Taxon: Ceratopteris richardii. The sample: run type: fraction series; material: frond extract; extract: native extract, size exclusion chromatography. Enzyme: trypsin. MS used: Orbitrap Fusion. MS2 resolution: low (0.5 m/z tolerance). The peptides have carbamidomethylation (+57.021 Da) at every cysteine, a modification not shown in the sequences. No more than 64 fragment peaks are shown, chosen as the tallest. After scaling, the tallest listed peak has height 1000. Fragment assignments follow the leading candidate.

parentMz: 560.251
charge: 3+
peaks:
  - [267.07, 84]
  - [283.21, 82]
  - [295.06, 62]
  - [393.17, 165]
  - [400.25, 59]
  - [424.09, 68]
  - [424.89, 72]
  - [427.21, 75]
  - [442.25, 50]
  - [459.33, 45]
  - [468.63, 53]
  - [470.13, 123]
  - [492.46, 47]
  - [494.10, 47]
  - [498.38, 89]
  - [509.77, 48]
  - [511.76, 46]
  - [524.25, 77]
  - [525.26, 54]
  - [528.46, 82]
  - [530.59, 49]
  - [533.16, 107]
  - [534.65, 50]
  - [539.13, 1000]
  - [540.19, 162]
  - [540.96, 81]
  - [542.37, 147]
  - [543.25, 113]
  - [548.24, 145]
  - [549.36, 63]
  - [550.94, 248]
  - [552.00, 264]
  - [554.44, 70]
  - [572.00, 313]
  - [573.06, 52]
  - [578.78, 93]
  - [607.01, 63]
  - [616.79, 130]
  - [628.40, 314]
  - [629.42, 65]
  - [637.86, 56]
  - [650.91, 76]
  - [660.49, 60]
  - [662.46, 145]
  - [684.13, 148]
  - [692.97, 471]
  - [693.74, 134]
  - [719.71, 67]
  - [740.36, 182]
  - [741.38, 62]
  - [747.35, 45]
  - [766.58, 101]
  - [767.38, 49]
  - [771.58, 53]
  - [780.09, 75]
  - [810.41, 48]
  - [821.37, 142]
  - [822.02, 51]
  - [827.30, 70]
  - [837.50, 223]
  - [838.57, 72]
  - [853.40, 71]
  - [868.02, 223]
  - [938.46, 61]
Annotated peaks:
ion	m/z
y7 2+	424.89
y8 2+ +F	498.38
y9 2+ +F	572.00
y10 2+ +I	628.40
y11 2+ +E	692.97
y12 2+ +F	766.58
b2 +M[Oxidation]F	295.06
b3 +E	424.09
a2	267.07
b5 or y11-H2O 2+	684.13
ID: M[Oxidation]FEIFFEDDKGER
Conf.: probable
Also possible: none
PTMs: oxidation on M1
Formula: C75H107N17O25S
Theoretical neutral mass: 1677.7345 Da
Matched intensity: 23%
Bonds covered: 6 of 12
Protein's organism: Ceratopteris richardii
Order not fixed by the main ion series: E7-R13